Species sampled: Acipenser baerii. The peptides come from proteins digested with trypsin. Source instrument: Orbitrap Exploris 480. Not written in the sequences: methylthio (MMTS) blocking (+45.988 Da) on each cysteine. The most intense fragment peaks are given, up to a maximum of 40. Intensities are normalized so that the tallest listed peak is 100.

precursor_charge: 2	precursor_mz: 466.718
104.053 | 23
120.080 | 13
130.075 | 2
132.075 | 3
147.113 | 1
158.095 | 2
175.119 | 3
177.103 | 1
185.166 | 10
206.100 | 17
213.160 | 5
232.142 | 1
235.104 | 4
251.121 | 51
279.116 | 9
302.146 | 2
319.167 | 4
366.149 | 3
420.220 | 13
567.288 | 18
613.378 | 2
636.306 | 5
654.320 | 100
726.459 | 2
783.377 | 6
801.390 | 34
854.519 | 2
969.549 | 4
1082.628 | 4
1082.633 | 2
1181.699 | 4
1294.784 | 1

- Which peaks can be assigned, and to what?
  175.119 y1; 420.220 y4; 567.288 y5; 654.320 y6; 801.390 y7; 279.116 b2; 366.149 b3; 158.095 y1-NH3; 302.146 y3-NH3; 636.306 y6-H2O; 783.377 y7-H2O; 251.121 a2; 104.053 M immonium; 120.080 F immonium

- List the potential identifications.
  1. MFSFTGSR [very strong]

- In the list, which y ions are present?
  y1, y4, y5, y6 and y7.

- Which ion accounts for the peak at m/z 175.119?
  Ion: y1. m/z: 175.119. Corresponds to the last residue (R), charge 1+.